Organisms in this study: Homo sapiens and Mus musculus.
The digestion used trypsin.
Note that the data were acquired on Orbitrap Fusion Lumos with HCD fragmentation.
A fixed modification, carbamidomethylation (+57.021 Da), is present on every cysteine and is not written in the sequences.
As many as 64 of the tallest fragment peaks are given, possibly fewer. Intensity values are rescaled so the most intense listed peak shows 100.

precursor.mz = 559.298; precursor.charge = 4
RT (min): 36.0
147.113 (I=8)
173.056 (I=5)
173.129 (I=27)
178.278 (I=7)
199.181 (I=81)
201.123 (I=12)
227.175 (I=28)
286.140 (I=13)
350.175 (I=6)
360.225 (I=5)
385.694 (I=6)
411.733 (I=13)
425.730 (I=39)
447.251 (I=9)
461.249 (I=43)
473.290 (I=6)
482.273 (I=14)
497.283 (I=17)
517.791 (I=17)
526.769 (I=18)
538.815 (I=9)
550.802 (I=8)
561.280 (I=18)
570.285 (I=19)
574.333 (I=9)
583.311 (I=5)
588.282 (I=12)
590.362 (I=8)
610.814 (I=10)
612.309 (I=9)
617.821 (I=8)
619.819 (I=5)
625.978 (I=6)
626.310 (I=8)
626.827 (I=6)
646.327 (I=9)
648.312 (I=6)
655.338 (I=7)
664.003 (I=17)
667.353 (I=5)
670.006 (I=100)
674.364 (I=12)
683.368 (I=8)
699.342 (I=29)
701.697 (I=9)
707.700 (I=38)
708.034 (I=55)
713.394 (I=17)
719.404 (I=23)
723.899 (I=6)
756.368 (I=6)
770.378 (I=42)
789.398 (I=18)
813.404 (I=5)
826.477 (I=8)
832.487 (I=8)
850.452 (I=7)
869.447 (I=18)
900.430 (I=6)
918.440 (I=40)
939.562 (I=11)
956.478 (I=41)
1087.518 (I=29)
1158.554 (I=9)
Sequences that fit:
- LLASVRALDHAMSVASDHNVK, 99%
Chemical formula: C95H160N30O30S
Monoisotopic mass: 2233.1637 Da
Explained intensity: 53%
Backbone bonds with an ion: 14 of 20
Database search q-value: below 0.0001
Protein: PAX3- and PAX7-binding protein 1 (PAXBP1, Q9Y5B6)
Location: 888-908
Stretches of unproven order: S4-D9, N19-V20
Matched peaks: 670.006 y19(3+); 199.181 a2; 708.034 y20(3+) M+1; 770.378 y7; 956.478 y9; 707.700 y20(3+); 699.342 y6; 1087.518 y10; 227.175 b2; 869.447 y8; 497.283 y4; 674.364 b13-H2O(2+); 939.562 b9; 646.327 y18(3+); 612.309 y5; 1158.554 y11; 538.815 b10(2+); 574.333 b11(2+); 683.368 b13(2+); 147.113 y1; 385.694 y7(2+); 350.175 y6(2+); 648.312 y12(2+); 723.899 b14-H2O(2+); 360.225 y3